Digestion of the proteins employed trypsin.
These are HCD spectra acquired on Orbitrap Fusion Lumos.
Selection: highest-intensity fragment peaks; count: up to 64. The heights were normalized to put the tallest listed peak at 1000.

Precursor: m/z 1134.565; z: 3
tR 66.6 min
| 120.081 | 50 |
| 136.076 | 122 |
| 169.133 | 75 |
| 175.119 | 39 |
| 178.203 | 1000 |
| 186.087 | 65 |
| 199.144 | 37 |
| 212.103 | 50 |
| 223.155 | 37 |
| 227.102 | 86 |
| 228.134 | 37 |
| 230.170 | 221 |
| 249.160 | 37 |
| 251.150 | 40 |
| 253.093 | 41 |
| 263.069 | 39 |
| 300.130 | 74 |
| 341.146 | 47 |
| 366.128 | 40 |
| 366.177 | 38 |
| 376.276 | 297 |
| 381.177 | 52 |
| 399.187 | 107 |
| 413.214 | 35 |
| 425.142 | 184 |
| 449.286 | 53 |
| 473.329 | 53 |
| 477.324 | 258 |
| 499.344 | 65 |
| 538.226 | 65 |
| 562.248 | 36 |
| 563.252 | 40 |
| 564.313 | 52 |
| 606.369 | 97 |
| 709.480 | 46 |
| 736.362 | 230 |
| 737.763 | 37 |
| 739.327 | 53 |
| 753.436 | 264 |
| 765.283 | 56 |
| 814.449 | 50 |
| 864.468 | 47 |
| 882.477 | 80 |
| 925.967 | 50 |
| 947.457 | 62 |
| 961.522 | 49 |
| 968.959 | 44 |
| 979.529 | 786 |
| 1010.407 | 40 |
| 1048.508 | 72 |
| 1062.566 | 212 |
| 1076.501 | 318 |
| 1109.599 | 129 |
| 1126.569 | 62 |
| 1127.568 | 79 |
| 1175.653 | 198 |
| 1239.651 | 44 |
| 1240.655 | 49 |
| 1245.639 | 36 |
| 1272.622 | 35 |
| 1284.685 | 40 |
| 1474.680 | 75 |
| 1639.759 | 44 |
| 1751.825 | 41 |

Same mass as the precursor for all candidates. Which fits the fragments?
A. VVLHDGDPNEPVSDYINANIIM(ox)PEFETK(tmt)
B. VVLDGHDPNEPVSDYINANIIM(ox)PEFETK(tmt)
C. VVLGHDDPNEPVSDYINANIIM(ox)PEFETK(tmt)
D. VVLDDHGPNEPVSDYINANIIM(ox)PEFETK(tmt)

Best fit: A

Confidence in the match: 0.99
Fragment ions: 376.276 y1 | 477.324 y2 | 606.369 y3 | 753.436 y4 | 882.477 y5 | 979.529 y6 | 1126.569 y7 | 1239.651 y8 | 199.144 b2 | 449.286 b4 | 564.313 b5 | 736.362 b7 | 947.457 b9 | 1076.501 b10 | 1272.622 b12 | 1474.680 b14 | 864.468 y5-18 | 961.522 y6-18 | 1062.566 y7-64 | 1175.653 y8-64 | 1048.508 a10 | 186.087 int(NA) | 212.103 int(PN) | 223.155 int(LH-28) | 227.102 int(EP) | 228.134 int(IN) | 251.150 int(LH) | 253.093 int(HD) | 300.130 int(NAN) | 341.146 int(PNE) | 366.128 int(SDY) | 366.177 int(LHD) | 399.187 int(PVSD) | 413.214 int(INAN) | 425.142 int(HDGD) | 562.248 int(PVSDY) | 120.081 imm. F | 136.076 imm. Y | 230.170 cleaved tag | 1127.568 y7 M+1 | 1240.655 y8 M+1